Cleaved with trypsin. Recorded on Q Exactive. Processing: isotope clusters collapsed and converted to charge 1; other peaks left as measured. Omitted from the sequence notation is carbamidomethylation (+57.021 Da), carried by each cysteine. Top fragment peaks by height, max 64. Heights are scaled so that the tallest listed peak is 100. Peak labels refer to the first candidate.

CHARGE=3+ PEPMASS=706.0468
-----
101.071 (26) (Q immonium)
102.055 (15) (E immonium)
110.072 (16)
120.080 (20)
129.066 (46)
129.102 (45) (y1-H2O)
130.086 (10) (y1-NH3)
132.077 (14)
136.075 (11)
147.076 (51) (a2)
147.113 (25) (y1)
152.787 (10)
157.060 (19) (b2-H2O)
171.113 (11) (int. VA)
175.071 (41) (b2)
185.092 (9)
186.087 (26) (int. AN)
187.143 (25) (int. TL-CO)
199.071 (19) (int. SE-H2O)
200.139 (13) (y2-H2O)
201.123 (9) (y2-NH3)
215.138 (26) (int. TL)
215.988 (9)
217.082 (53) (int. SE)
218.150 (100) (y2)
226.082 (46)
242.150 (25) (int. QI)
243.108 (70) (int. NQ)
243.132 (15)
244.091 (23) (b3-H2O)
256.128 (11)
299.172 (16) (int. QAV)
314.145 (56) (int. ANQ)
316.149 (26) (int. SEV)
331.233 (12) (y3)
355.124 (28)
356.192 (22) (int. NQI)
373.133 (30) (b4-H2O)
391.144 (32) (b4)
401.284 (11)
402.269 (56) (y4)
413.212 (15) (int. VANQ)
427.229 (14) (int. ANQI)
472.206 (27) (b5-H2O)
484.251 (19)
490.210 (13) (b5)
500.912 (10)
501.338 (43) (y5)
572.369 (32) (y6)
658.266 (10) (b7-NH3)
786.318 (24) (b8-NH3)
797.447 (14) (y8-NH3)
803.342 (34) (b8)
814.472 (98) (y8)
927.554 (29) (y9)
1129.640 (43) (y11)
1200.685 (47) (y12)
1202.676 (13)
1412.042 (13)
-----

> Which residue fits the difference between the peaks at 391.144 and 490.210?
It works out to 99.066, which fits valine (V) (residue mass 99.068).

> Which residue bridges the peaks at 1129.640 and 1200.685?
The gap equals 71.045 and corresponds to alanine (A), which has a residue mass of 71.037.

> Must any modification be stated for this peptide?
The answer is no.

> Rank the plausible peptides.
SSSEVANQIATTLNQAVAIAK - 0.99